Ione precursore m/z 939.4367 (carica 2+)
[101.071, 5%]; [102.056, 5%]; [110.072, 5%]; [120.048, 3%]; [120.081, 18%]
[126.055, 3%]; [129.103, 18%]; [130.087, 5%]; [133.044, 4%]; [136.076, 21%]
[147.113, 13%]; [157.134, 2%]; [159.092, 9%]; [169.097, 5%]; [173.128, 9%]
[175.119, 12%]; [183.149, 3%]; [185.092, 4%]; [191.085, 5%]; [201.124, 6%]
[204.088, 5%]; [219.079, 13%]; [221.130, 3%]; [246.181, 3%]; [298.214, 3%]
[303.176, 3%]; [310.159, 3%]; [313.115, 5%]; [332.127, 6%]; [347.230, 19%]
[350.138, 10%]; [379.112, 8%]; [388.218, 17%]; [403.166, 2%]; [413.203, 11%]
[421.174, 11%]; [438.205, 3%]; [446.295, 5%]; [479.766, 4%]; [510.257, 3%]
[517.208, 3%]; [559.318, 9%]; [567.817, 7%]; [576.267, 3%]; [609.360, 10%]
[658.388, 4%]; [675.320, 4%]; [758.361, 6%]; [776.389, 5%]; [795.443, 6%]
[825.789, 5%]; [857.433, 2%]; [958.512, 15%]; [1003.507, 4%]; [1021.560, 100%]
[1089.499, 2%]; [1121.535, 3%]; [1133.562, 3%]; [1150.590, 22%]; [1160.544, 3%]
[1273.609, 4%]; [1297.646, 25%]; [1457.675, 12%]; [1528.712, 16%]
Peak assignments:
- 147.113: y1 +K
- 246.181: y2 +V
- 347.230: y3 +T
- 446.295: y4 +V
- 609.360: y5 +Y
- 1021.560: y9
- 1150.590: y10 +E
- 1297.646: y11 +F
- 1457.675: y12 +C(cam)
- 1528.712: y13 +A
- 350.138: b3 +TTM(ox)
- 421.174: b4 +A
- 129.103: y1-H2O
- 130.087: y1-NH3
- 1133.562: y10-NH3
- 185.092: b2-H2O
- 332.127: b3-H2O
- 403.166: b4-H2O
- 517.208: b5-CH4SO
- 173.128: SL-CO internal
- 191.085: M(ox)A-CO internal
- 201.124: SL internal
- 219.079: M(ox)A internal
- 379.112: M(ox)AC(cam) internal
- 413.203: PSLD internal
- 576.267: PSLDY internal
- 102.056: imm. E
- 120.081: imm. F
- 133.044: imm. C(cam)
- 136.076: imm. Y
Top hit: TTM(ox)AC(cam)FEPSLDYVTVK, confident, 99%
Elemental formula: C82H128N18O28S2 | Precursor mass error: +0.1 ppm | From protein: Carbamoyl phosphate synthase arginine-specific large chain (Tb05.6E7.720, Q57U86) | Position in protein: 704-719 | Species: Trypanosoma brucei | Order not fixed by the main ion series: T1-M3, P8-D11

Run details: The origin of the sample is Trypanosoma brucei. Experimental condition: material: cells; time: bloodstream form. Proteins were digested with trypsin. Analysis was carried out on Q Exactive. The peak lists were processed by MaxQuant, which moves fragments of known charge to their 1+ m/z.